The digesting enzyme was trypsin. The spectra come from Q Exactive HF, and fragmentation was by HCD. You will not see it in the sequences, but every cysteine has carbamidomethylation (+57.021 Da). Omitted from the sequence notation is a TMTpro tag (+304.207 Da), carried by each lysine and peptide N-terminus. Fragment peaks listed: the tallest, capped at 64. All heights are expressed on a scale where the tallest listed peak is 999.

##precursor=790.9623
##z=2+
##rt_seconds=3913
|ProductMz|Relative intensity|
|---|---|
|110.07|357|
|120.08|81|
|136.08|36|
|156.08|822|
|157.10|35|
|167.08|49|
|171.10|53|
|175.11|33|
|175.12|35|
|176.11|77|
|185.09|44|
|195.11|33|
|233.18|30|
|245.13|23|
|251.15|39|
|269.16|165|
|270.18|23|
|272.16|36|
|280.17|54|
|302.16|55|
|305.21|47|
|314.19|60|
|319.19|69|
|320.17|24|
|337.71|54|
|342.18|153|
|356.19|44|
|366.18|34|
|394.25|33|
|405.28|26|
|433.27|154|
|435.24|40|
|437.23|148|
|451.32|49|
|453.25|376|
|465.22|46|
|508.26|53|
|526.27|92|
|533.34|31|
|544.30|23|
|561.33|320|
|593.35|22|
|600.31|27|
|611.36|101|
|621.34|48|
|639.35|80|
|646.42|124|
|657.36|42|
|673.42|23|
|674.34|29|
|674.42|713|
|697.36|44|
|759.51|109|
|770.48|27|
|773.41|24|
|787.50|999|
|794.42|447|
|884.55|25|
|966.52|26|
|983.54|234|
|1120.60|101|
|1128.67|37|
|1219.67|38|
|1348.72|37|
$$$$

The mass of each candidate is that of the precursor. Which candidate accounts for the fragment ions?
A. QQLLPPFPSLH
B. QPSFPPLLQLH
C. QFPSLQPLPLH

A - QQLLPPFPSLH. Counting the matched b and y ions gives 13 for A, 3 for B and 3 for C.

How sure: 99%
Assigned peaks:
110.07: imm. H
120.08: imm. F
156.08: y(1)
157.10: int. PS-CO
167.08: int. PS-H2O
185.09: int. PS
195.11: int. PP
245.13: int. PF
251.15: y(2)-H2O
269.16: y(2)
305.21: tag ion
342.18: int. PPF
356.19: y(3)
405.28: a(1)
433.27: b(1)
435.24: y(4)-H2O
453.25: y(4)
526.27: int. PPFPS
533.34: a(2)
561.33: b(2)
600.31: y(5)
639.35: int. PPFPSL
646.42: a(3)
674.42: b(3)
697.36: y(6)
759.51: a(4)
770.48: b(4)-NH3
787.50: b(4)
794.42: y(7)
884.55: b(5)
1128.67: b(7)